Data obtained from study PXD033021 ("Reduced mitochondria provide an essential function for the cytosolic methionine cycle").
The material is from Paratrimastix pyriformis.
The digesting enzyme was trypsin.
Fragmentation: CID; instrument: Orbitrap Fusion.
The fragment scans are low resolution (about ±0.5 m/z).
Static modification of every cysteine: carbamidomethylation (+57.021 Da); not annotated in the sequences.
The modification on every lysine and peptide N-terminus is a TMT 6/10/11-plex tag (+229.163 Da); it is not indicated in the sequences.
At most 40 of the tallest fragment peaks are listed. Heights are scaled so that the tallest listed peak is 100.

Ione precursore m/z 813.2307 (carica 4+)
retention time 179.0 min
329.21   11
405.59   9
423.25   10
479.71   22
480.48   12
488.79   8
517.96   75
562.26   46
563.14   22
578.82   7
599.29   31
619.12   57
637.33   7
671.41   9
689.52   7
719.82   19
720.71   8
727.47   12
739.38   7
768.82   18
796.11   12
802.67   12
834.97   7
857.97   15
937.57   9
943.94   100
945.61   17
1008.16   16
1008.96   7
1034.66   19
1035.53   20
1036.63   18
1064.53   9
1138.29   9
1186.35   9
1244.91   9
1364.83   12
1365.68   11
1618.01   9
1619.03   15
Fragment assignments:
b1: 329.21
b8 2+: 488.79
y10 2+: 517.96
b9 2+: 562.26
b10 2+: 619.12
y13 2+: 671.41
y14 2+: 719.82
y7: 727.47
y15 2+: 768.82
y9: 937.57
y19 2+: 943.94
y10: 1034.66
y21 2+: 1064.53
y12 or y24 2+: 1244.91
b11: 1364.83
b11 iso1: 1365.68
b14: 1618.01
Candidate: VPPAPATLFLQPGVPPPPPLPPLPSLPTGR
P(correct): 90%
Other possibilities: none found
Mods: only the fixed ones
Chemical formula: C154[13C]4H250N35[15N]O37
Monoisotopic mass: 3248.8892 Da
Explained intensity: 59%
Cleavages seen: 12 of 29
Organism: Paratrimastix pyriformis